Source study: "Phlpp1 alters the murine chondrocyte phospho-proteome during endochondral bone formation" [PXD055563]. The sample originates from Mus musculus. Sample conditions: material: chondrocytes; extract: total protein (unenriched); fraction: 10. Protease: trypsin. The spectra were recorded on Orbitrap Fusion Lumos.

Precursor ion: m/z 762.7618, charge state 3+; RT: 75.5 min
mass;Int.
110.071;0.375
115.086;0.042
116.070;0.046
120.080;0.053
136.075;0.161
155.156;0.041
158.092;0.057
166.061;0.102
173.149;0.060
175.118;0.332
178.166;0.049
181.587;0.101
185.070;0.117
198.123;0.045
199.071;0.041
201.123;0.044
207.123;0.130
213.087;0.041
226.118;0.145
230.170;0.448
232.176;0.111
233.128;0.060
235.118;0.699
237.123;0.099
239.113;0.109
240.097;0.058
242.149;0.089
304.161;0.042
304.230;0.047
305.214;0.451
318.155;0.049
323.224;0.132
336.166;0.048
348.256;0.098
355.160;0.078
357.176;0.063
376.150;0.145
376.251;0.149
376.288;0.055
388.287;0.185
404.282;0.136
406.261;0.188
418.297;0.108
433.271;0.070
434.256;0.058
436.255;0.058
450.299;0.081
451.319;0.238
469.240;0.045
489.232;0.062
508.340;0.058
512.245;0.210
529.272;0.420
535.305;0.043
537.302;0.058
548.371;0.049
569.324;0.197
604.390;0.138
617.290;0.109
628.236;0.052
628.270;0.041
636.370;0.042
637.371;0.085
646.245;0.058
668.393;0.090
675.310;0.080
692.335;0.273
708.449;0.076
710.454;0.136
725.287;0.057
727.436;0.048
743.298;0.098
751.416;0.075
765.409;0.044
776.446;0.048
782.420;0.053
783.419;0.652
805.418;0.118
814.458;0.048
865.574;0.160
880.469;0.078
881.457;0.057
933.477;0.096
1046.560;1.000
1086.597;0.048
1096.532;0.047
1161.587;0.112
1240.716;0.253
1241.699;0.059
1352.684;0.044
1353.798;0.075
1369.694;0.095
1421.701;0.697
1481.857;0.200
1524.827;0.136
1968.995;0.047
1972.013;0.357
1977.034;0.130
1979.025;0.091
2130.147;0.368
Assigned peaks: 175.118 y1 +R, 304.161 y2 +E, 529.272 y4 +PQ, 692.335 y5 +Y, 805.418 y6 +I, 933.477 y7 +Q, 1046.560 y8 +L, 1161.587 y9 +D, 1421.701 y11 +PY, 376.251 b1 +[+304.2071]-A, 433.271 b2 +G, 865.574 b3 +K[+304.2071], 1240.716 b6 +PYD, 1353.798 b7 +L, 1481.857 b8 +Q, 158.092 y1-NH3, 512.245 y4-NH3, 675.310 y5-NH3, 668.393 b7-H2O++, 348.256 a1, 355.160 internal PQE, 357.176 internal DLQ, 376.150 internal PYD, 489.232 internal PYDL, 617.290 internal PYDLQ, 136.075 immonium Y, 305.214 whole tag
Potential peptides:
  [+304.2071]-AGK[+304.2071]PYDLQIYPQER [very strong, 99%]
Molecular formula: C92[13C]14H166N22[15N]4O29; Theoretical neutral mass: 2285.2665 Da; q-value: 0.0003; Source protein: Dipeptidyl peptidase 8 (Dpp8, Q80YA7); Position in protein: 845-858; Species: Mus musculus